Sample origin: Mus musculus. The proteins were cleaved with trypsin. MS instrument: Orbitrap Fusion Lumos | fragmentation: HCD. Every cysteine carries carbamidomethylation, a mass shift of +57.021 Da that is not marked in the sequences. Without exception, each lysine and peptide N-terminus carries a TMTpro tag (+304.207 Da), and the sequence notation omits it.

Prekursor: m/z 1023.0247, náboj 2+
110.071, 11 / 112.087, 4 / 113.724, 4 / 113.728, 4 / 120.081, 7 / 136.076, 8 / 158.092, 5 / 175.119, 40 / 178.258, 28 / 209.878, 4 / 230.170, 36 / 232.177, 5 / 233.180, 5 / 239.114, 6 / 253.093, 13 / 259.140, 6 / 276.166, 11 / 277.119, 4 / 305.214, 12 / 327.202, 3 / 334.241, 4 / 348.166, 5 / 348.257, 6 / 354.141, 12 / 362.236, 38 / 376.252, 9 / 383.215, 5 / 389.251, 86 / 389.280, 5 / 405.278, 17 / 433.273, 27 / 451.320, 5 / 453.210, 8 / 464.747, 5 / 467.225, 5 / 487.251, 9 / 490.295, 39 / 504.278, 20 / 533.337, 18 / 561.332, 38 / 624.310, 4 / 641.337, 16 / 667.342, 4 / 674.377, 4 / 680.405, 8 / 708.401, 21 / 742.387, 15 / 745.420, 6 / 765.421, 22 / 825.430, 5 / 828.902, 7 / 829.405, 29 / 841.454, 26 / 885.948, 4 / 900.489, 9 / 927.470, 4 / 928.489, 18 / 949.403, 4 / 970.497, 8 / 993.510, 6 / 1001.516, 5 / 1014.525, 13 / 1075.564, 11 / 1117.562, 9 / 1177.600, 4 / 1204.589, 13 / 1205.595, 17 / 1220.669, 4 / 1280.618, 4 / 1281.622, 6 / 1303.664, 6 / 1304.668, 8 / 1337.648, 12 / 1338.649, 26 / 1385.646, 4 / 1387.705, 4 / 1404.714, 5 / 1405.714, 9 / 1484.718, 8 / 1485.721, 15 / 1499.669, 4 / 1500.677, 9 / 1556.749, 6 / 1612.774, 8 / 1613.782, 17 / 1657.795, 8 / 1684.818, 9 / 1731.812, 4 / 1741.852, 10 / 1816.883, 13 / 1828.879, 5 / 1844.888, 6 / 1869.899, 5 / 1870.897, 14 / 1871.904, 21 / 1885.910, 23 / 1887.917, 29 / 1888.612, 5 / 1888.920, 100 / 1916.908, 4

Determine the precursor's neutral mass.
Taking the proton mass 1.00728 off the m/z and then multiplying by 2 gives 2044.035 Da.

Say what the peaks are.
175.12 -> y1 +R, 276.17 -> y2 +T, 389.25 -> y3 +I, 504.28 -> y4 +D, 641.34 -> y5 +H, 742.39 -> y6 +T, 841.45 -> y7 +V, 970.50 -> y8 +E, 1117.56 -> y9 +F, 1280.62 -> y10 +Y, 1337.65 -> y11 +G, 1484.72 -> y12 +F, 1612.77 -> y14 +GA, 362.24 -> b1 +G, 433.27 -> b2 +A, 490.30 -> b3 +G, 561.33 -> b4 +A, 708.40 -> b5 +F, 765.42 -> b6 +G, 928.49 -> b7 +Y, 1204.59 -> b9 +FE, 1303.66 -> b10 +V, 1404.71 -> b11 +T, 828.90 -> b13^2 +HD, 158.09 -> y1-NH3, 259.14 -> y2-NH3, 487.25 -> y4-NH3, 624.31 -> y5-NH3, 334.24 -> a1, 405.28 -> a2, 533.34 -> a4, 680.41 -> a5, 900.49 -> a7, 239.11 -> internal-TH, 253.09 -> internal-HD, 277.12 -> internal-FE, 354.14 -> internal-THD, 453.21 -> internal-VTHD, 467.23 -> internal-EVTH, 110.07 -> imm(H), 112.09 -> imm(R-NH3), 120.08 -> imm(F), 136.08 -> imm(Y), 305.21 -> intact tag, 1205.60 -> b9 M+1, 1304.67 -> b10 M+1

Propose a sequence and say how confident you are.
  GAGAFGYFEVTHDITR 99%

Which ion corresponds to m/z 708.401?
m/z 708.401 corresponds to b5, i.e. the first 5 residues (GAGAF), charge 1+.

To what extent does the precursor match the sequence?
By calculation the m/z is 1023.0242, which means an error of +0.5 ppm.

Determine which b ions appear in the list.
b1, b2, b3, b4, b5, b6, b7, b9, b10, b11 and b13.